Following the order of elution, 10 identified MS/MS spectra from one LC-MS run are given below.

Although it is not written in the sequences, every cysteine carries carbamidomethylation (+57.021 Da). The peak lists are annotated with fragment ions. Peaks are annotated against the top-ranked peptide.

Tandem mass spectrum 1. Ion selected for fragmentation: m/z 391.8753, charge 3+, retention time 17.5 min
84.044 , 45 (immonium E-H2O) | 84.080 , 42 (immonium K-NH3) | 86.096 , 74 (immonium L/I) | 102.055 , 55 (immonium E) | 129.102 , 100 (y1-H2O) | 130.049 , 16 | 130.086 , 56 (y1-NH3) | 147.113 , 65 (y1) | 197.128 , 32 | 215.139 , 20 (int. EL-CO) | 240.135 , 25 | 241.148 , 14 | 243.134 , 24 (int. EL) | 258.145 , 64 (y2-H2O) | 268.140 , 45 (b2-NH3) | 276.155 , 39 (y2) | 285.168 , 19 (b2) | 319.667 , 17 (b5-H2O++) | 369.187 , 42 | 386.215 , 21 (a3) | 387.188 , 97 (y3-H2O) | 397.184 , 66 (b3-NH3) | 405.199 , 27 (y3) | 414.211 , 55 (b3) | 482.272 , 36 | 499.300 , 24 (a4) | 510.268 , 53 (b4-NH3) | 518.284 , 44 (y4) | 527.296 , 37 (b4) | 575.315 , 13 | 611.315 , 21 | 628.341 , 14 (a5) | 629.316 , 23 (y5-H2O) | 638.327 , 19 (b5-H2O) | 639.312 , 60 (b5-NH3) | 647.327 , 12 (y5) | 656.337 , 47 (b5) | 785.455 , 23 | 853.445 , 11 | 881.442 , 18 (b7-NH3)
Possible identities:
1. QRELEIEEK 0.99
Share of listed intensity explained: 85%
Species: Toxoplasma gondii

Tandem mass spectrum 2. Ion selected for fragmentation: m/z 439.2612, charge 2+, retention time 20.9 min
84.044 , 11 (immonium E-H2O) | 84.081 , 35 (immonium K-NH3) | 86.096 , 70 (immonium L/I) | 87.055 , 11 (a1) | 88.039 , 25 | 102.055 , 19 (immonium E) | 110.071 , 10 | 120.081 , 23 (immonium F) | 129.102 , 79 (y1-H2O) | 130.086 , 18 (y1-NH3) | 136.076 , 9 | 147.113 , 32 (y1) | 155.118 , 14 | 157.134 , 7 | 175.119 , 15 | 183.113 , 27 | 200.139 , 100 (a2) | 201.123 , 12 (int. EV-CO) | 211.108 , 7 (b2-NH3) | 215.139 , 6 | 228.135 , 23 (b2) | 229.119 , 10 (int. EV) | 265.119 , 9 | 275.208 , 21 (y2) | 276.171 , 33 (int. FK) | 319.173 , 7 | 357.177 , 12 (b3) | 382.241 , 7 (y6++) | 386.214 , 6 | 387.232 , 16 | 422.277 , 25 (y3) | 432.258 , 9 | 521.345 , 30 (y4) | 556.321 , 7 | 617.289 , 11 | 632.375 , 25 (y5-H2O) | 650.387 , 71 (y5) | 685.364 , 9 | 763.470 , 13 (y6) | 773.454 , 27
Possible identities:
1. NLEVFKK 0.99
Share of listed intensity explained: 77%
Species: Toxoplasma gondii

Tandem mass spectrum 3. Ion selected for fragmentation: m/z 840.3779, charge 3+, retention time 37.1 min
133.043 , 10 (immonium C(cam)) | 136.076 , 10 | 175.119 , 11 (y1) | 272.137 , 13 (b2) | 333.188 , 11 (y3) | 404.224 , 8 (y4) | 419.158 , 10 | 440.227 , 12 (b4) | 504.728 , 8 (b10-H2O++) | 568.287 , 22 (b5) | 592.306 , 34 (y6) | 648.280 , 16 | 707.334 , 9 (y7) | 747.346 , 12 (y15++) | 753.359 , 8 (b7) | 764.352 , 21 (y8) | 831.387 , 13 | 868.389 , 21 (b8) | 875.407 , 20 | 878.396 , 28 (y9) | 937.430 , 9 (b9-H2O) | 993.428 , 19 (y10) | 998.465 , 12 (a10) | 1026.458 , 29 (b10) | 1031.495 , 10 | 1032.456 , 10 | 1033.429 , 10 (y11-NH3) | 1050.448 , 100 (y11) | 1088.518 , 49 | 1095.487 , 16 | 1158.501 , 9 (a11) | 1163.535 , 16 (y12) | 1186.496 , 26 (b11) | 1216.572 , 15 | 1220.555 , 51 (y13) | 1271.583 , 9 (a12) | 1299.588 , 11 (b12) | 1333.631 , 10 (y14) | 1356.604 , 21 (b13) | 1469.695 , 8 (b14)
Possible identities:
1. RDPAQGQDSACLGLGDNGDSTASAR 0.99
Share of listed intensity explained: 77%
Species: Toxoplasma gondii

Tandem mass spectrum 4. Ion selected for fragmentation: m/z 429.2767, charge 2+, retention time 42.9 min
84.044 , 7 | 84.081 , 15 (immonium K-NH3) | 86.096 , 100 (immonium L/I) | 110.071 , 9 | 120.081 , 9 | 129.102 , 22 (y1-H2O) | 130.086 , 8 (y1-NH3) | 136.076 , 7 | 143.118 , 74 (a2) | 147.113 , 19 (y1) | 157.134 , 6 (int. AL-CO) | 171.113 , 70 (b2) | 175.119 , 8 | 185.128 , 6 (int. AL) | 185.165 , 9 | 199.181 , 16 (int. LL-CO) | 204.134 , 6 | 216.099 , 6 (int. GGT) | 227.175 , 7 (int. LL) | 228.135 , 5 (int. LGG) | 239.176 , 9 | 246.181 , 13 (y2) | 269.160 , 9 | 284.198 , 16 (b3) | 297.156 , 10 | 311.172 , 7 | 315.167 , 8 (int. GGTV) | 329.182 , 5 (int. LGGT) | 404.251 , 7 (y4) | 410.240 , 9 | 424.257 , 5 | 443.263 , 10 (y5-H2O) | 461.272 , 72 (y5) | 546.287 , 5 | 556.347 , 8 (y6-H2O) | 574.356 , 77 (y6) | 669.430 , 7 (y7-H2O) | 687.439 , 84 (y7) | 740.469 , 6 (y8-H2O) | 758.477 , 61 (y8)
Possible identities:
1. VALLGGTVK 0.99
Share of listed intensity explained: 87%
Species: Toxoplasma gondii

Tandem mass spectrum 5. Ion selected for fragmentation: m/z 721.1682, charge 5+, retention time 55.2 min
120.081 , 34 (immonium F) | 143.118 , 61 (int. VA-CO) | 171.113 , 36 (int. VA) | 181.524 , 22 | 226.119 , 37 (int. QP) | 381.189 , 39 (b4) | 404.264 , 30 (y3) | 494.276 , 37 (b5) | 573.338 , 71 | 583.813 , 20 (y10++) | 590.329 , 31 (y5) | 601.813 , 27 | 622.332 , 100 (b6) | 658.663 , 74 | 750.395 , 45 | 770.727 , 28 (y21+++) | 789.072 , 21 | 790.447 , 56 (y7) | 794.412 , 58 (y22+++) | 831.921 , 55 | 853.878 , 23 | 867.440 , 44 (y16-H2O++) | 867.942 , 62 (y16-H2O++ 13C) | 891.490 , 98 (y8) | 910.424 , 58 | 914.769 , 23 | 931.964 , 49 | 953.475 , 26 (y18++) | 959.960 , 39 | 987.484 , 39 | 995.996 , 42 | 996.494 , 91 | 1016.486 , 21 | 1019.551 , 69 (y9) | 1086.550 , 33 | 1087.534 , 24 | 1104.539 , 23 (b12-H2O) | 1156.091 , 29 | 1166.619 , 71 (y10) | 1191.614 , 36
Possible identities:
1. ATHALQPTGTGSVAFTRPGQGSNAQFQTSLADKTR 0.90
Share of listed intensity explained: 54%
Species: Toxoplasma gondii

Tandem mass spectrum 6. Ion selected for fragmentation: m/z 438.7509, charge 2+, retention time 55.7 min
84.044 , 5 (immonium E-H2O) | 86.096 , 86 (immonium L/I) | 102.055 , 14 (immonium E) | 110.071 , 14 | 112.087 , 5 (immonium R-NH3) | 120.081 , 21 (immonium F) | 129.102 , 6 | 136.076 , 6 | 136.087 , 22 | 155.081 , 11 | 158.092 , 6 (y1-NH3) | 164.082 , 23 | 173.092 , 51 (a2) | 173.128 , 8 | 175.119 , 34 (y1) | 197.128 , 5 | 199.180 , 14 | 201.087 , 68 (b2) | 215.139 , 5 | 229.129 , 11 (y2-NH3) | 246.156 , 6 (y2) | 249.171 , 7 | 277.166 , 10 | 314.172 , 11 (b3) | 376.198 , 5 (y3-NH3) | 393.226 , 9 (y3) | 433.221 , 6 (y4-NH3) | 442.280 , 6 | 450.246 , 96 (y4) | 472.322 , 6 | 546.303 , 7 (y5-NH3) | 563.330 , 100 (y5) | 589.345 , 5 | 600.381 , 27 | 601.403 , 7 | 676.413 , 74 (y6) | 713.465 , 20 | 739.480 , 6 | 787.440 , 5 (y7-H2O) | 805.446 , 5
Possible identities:
1. AEILGFAR 0.99
Share of listed intensity explained: 74%
Species: Toxoplasma gondii

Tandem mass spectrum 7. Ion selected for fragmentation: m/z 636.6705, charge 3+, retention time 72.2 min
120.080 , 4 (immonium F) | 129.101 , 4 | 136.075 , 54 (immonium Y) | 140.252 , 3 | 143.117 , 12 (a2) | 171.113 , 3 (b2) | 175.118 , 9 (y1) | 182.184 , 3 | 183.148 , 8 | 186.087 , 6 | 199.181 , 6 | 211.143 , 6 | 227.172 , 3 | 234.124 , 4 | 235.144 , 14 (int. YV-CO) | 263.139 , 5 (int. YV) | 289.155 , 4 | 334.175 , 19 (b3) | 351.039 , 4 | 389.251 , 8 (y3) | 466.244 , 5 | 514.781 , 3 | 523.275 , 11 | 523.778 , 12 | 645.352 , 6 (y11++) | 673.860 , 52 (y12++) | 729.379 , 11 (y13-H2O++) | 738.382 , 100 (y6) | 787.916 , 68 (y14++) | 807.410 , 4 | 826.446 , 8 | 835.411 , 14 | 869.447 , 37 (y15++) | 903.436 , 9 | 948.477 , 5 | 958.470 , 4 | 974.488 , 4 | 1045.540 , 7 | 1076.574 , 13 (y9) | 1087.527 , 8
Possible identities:
1. GLYVEGGRPQLFSDTIR 0.99
Share of listed intensity explained: 74%
Species: Toxoplasma gondii

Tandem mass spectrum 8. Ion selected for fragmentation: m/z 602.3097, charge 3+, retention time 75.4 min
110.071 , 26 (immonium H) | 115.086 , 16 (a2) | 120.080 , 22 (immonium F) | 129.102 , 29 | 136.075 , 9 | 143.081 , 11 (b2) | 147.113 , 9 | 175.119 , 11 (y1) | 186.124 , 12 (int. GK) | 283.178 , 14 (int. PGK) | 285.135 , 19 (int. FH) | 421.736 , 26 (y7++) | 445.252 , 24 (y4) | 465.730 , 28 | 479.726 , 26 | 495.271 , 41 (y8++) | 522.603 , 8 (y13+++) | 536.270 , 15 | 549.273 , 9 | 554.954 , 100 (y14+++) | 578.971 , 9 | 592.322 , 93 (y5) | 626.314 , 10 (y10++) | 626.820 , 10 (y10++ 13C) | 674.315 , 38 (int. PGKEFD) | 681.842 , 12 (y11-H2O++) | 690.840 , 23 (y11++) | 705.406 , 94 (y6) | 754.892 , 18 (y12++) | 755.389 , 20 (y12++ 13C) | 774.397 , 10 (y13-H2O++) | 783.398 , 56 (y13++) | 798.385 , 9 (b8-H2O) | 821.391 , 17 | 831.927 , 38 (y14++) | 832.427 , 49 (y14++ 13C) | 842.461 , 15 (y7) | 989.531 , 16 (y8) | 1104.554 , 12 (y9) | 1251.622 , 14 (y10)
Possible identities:
1. AAPGKEFDFHLFNVGR 0.99
Share of listed intensity explained: 85%
Species: Toxoplasma gondii

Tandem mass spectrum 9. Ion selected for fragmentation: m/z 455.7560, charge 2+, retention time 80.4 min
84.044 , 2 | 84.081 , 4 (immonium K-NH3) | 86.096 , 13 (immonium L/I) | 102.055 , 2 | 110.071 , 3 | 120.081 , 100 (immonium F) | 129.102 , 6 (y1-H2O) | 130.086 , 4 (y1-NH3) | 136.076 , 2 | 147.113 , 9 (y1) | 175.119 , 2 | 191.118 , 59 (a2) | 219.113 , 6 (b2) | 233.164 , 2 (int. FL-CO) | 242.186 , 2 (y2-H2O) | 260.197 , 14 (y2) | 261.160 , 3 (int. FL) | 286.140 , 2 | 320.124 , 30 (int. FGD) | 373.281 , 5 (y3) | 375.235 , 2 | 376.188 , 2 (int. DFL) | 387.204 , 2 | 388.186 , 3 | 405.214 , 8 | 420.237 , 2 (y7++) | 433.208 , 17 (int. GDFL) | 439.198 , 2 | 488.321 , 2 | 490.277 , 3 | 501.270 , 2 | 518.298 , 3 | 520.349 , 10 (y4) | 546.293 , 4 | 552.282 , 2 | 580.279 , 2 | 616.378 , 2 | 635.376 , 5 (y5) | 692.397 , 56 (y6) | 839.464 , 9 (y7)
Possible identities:
1. AFGDFLLK 0.99
Share of listed intensity explained: 88%
Species: Toxoplasma gondii

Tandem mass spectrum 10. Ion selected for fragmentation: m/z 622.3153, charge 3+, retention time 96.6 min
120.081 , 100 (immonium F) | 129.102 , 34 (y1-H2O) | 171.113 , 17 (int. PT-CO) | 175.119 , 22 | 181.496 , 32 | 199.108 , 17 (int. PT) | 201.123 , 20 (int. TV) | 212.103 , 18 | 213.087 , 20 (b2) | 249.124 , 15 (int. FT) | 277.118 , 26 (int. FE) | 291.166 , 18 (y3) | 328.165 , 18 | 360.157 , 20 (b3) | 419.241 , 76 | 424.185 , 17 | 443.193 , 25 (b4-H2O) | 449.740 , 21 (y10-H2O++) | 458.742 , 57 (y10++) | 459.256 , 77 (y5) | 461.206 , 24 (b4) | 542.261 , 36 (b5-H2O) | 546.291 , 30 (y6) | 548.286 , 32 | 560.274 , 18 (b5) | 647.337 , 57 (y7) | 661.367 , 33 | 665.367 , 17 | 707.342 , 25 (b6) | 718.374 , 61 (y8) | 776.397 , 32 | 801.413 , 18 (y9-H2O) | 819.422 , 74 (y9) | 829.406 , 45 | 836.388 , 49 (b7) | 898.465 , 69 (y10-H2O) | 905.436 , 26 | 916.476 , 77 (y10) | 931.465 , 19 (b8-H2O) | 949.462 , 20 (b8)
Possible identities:
1. DPFTVFELPTATSPASGK 0.99
Share of listed intensity explained: 74%
Species: Toxoplasma gondii

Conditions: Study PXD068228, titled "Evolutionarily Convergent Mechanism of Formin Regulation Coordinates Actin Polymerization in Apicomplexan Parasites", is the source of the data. The analysed material came from Toxoplasma gondii ME49. The sample: strain: ME49; extract: in-gel tryptic digest. The proteins were cleaved with trypsin. For these measurements the instrument was Orbitrap Eclipse.